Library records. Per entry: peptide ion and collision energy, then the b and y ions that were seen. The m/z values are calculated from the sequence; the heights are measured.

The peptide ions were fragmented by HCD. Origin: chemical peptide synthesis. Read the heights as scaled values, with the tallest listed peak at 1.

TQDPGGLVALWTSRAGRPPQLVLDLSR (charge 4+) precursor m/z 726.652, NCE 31
175.119:0.05 [y1]
230.114:0.27 [b2]
345.140:0.25 [b3]
375.235:0.08 [y3]
472.282:0.01 [y8²⁺]
569.335:0.01 [y10²⁺]
651.366:0.02 [y17³⁺]
689.060:0.01 [y18³⁺]
712.739:0.05 [y19³⁺]
745.762:0.09 [y20³⁺]
768.389:0.01 [b8]
783.457:0.03 [y21³⁺]
802.464:0.05 [y22³⁺]
805.918:0.01 [b16²⁺]
821.471:0.11 [y23³⁺]
853.822:1.00 [y24³⁺]
883.968:0.01 [b17²⁺]
892.164:0.43 [y25³⁺]
910.496:0.01 [b26³⁺]
1137.663:0.02 [y10]
1151.127:0.02 [b22²⁺]

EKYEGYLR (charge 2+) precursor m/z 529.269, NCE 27
175.119:0.10 [y1]
258.145:0.08 [b2]
288.203:0.07 [y2]
400.701:0.02 [y6²⁺]
421.208:0.14 [b3]
451.266:0.05 [y3]
464.748:0.30 [y7²⁺]
508.288:0.54 [y4]
550.251:0.04 [b4]
607.272:0.01 [b5]
637.330:0.43 [y5]
770.336:0.01 [b6]
800.394:1.00 [y6]
883.420:0.01 [b7]
928.489:0.01 [y7]

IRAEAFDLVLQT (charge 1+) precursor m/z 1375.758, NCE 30
270.192:0.03 [b2]
470.272:0.15 [b4]
541.309:0.04 [b5]
688.378:0.03 [b6]
688.388:0.03 [y6]
803.405:1.00 [b7]
916.489:0.05 [b8]
1015.557:0.04 [b9]
1128.641:0.07 [b10]
1256.700:0.16 [b11]

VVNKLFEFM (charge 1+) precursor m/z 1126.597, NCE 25
199.144:0.03 [b2]
313.187:0.09 [b3]
441.282:0.31 [b4]
554.366:0.82 [b5]
701.434:0.57 [b6]
814.417:0.14 [y6]
830.477:1.00 [b7]
928.460:0.23 [y7]
977.545:0.96 [b8]

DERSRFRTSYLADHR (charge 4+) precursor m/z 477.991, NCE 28
156.593:0.01 [y2²⁺]
175.119:0.06 [y1]
214.106:0.01 [y3²⁺]
249.625:0.01 [y4²⁺]
306.167:0.01 [y5²⁺]
312.178:0.48 [y2]
316.498:0.01 [b7³⁺]
322.659:0.01 [b5²⁺]
350.181:0.01 [b8³⁺]
379.192:0.01 [b9³⁺]
427.205:0.01 [y3]
433.546:0.01 [b10³⁺]
471.241:0.04 [b11³⁺]
474.244:0.08 [b7²⁺]
494.920:0.15 [b12³⁺]
498.242:0.03 [y4]
503.595:0.01 [y12³⁺]
533.262:1.00 [b13³⁺]
578.948:0.02 [b14³⁺]
611.326:0.01 [y5]
633.323:0.01 [y10²⁺]
649.815:0.01 [b10²⁺]
706.357:0.01 [b11²⁺]
741.876:0.01 [b12²⁺]
774.389:0.01 [y6]
791.379:0.01 [b6]
799.390:0.01 [b13²⁺]

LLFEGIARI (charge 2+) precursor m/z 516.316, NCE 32
132.102:0.03 [y1]
227.175:0.28 [b2]
288.203:0.02 [y2]
359.240:0.07 [y3]
374.244:0.03 [b3]
403.232:0.03 [y7²⁺]
459.774:0.01 [y8²⁺]
472.324:0.05 [y4]
529.346:0.48 [y5]
658.388:0.42 [y6]
805.457:1.00 [y7]
918.541:0.12 [y8]

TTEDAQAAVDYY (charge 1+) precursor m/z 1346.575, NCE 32
203.103:0.27 [b2]
345.145:0.16 [y2]
447.172:0.52 [b4]
518.209:0.82 [b5]
646.268:0.46 [b6]
717.305:1.00 [b7]
788.342:0.55 [b8]
887.411:0.21 [b9]

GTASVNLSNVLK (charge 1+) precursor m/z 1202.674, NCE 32
147.113:0.05 [y1]
159.076:0.04 [b2]
260.197:0.22 [y2]
317.146:0.10 [b4]
359.265:0.13 [y3]
416.214:0.07 [b5]
473.308:0.51 [y4]
530.257:0.18 [b6]
560.340:1.00 [y5]
643.341:0.35 [b7]
673.424:0.39 [y6]
730.373:0.15 [b8]
787.467:0.70 [y7]
844.416:0.19 [b9]
886.536:0.16 [y8]
943.484:0.57 [b10]
973.568:0.22 [y9]
1044.605:0.12 [y10]
1056.568:0.10 [b11]

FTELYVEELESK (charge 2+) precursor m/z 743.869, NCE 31
147.113:0.06 [y1]
234.145:0.36 [y2]
249.123:0.52 [b2]
363.187:0.26 [y3]
378.166:0.53 [b3]
417.216:0.01 [y7²⁺]
476.271:0.34 [y4]
491.250:0.17 [b4]
498.748:0.01 [y8²⁺]
605.314:0.30 [y5]
654.313:0.03 [b5]
734.357:0.64 [y6]
753.382:0.01 [b6]
833.425:0.79 [y7]
882.424:0.01 [b7]
996.488:1.00 [y8]
1011.467:0.01 [b8]
1109.573:0.42 [y9]
1238.615:0.36 [y10]
1339.663:0.09 [y11]

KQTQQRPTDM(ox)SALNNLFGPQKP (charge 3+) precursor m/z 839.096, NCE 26
116.071:0.30 [y1]
244.166:0.33 [y2]
257.161:0.16 [b2]
337.187:0.23 [y6²⁺]
469.277:0.22 [y4]
526.298:0.22 [y5]
542.281:0.32 [b9²⁺]
673.367:0.24 [y6]
694.833:0.15 [b12²⁺]
751.375:0.42 [b13²⁺]
808.396:0.23 [b14²⁺]
865.418:0.44 [b15²⁺]
921.960:0.67 [b16²⁺]
995.494:1.00 [b17²⁺]
1015.510:0.29 [y18²⁺]
1024.005:0.87 [b18²⁺]
1130.063:0.49 [y20²⁺]
1136.561:0.53 [b20²⁺]
1194.092:0.24 [y21²⁺]
1200.608:0.24 [b21²⁺]